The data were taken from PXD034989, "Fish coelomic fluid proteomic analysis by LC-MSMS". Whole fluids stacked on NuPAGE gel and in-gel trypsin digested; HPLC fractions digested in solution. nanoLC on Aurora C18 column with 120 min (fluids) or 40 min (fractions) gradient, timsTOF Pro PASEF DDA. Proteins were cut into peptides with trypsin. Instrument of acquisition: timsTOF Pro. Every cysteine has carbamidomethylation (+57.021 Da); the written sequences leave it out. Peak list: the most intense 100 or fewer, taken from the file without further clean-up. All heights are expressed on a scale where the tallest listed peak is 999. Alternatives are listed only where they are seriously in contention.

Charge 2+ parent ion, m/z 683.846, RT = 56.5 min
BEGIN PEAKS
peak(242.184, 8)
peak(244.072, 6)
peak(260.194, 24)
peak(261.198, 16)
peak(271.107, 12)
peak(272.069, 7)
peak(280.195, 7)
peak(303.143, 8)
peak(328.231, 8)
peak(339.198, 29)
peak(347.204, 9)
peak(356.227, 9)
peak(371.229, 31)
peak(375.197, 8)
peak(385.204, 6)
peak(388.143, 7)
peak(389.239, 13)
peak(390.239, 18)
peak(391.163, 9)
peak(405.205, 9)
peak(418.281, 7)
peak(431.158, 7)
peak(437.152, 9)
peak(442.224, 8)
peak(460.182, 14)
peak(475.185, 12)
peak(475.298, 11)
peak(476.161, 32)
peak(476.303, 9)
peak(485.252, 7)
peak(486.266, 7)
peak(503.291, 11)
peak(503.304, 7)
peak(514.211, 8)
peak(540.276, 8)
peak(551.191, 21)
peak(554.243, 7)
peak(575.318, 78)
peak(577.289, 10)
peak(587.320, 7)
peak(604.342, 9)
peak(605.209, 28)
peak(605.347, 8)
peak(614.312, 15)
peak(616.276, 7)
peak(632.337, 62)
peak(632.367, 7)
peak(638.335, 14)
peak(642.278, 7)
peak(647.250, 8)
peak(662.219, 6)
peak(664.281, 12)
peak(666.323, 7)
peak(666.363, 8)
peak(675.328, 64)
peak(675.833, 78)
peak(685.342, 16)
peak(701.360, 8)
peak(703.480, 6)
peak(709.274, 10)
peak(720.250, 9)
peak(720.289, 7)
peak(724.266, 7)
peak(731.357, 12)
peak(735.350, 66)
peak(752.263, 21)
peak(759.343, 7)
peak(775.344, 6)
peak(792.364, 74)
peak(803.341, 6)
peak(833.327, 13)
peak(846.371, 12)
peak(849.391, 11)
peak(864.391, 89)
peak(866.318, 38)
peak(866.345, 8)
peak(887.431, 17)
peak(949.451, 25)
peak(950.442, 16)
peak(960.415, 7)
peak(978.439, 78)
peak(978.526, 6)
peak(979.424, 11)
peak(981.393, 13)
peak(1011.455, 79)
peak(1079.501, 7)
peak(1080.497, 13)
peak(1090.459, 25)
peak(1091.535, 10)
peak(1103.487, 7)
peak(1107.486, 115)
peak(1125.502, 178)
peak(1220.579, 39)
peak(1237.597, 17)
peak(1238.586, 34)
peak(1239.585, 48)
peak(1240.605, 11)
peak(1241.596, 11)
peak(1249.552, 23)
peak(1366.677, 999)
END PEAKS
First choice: KLNFECWEIK
Conf.: 99%
Elemental formula: C63H95N15O17S
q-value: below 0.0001
Neutral mass: 1365.677 Da
Ions assigned: 242.184 (b(2)); 260.194 (y(2)); 328.231 (a(3)); 339.198 (b(3)-NH3); 356.227 (b(3)); 371.229 (y(3)-H2O); 389.239 (y(3)); 391.163 (int(NFE)); 475.298 (a(4)); 476.161 (int(ECW)); 486.266 (b(4)-NH3); 503.291 (b(4)); 551.191 (int(NFEC)); 554.243 (b(8) 2+); 575.318 (y(4)); 604.342 (a(5)); 632.337 (b(5)); 675.328 (parent-NH3 2+); 675.833 (parent-NH3 2+ isotope); 735.350 (y(5)); 775.344 (b(6)-NH3); 792.364 (b(6)); 846.371 (y(6)-H2O); 864.391 (y(6)); 978.439 (b(7)); 1011.455 (y(7)); 1079.501 (a(8)); 1090.459 (b(8)-NH3); 1107.486 (b(8)); 1125.502 (y(8)); 1220.579 (b(9)); 1238.586 (y(9)); 1239.585 (y(9) isotope); 1366.677 (parent)